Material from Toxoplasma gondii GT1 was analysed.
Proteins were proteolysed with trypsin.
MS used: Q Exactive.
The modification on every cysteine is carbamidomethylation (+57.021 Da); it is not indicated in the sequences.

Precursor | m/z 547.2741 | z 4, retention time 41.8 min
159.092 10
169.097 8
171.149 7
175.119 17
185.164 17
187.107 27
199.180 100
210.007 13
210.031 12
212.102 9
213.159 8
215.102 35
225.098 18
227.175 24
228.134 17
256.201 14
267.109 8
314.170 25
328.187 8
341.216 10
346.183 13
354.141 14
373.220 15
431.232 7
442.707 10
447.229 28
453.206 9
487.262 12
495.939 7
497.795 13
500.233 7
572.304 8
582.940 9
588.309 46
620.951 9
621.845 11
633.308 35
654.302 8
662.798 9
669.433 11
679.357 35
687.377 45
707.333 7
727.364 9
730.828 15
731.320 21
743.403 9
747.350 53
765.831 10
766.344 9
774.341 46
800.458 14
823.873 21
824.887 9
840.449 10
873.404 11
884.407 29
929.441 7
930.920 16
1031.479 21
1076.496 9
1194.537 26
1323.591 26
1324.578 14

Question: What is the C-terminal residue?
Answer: Arginine (R).

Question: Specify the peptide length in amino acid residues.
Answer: 18 amino acid residues.

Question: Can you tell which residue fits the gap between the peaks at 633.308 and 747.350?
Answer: Subtraction gives 114.042, which matches the residue mass of asparagine (N) (114.043).

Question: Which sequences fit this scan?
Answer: LIVDVVSHEYFHNWTGNR - near certain, 99%

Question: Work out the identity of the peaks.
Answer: imm. W = 159.092 | VS-H2O internal = 169.097 | y1+ = 175.119 | IV-CO internal = 185.164 | VS internal = 187.107 | a2+ = 199.180 | IV internal = 213.159 | VD internal = 215.102 | SH internal = 225.098 | b2+ = 227.175 | HE internal = 267.109 | VDV internal = 314.170 | IVD internal = 328.187 | y3+ = 346.183 | SHE internal = 354.141 | y7++ = 442.707 | y4+ = 447.229 | VSHE internal = 453.206 | y15+++ = 620.951 | y5+ = 633.308 | y11++ = 730.828 | y6+ = 747.350 | y12-NH3++ = 765.831 | y12++ = 774.341 | y13++ = 823.873 | y14++ = 873.404 | y7+ = 884.407 | y15++ = 930.920 | y8+ = 1031.479 | y9+ = 1194.537 | y10+ = 1323.591
Apparently also in the isolation window: VQIVGDDLLVTNPTR [z=3] - b2+ = 228.134 | b3+ = 341.216 | y3+ = 373.220 | y4+ = 487.262 | y5+ = 588.309 | y6+ = 687.377 | b7+ = 727.364 | y7+ = 800.458 | b8+ = 840.449